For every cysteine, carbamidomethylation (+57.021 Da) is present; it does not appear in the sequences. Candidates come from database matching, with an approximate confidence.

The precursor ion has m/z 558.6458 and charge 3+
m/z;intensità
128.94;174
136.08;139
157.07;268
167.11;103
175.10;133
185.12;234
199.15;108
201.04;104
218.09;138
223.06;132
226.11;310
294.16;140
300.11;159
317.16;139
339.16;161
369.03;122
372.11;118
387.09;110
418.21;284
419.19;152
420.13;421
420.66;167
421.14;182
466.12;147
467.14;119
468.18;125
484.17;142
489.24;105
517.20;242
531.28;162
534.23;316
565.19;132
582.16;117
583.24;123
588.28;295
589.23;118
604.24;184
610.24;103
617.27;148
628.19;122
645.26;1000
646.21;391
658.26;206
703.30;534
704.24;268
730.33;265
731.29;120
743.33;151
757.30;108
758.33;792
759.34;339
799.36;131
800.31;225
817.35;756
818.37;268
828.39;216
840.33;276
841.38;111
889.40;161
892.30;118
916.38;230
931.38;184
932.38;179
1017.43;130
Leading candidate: KYGAPQIVNDGITVAK (0.99)
Theoretical neutral mass: 1672.9148 Da; Precursor mass error: +0.4 ppm; Matched intensity: 56%; Cleavages seen: 12 of 15; From protein: Chaperonin GroEL 1 (groEL1, Q119S1); Organism: Trichodesmium erythraeum; Observed mass: 1672.916 Da; Residues the ladder does not order: K1-G3, A15-K16
Peak annotations: 218.09 is y2; 317.16 is y3; 418.21 is y4; 531.28 is y5; 588.28 is y6; 703.30 is y7; 817.35 is y8; 916.38 is y9; 175.10 is b3^2; 420.13 is b4; 517.20 is b5; 645.26 is b6; 758.33 is b7; 201.04 is y2-NH3; 300.11 is y3-NH3; 800.31 is y8-NH3; 489.24 is a5; 617.27 is a6; 730.33 is a7; 628.19 is b6-NH3 or y12^2; 136.08 is imm. Y; 589.23 is y6 isotope; 646.21 is b6 isotope; 704.24 is y7 isotope; 759.34 is b7 isotope; 818.37 is y8 isotope

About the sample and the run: Organism(s): Trichodesmium erythraeum IMS101. Recorded for this sample: strain: IMS101. Digested with trypsin. Instrument: Orbitrap Fusion. Fragment masses are of low resolution, good to about 0.5 m/z.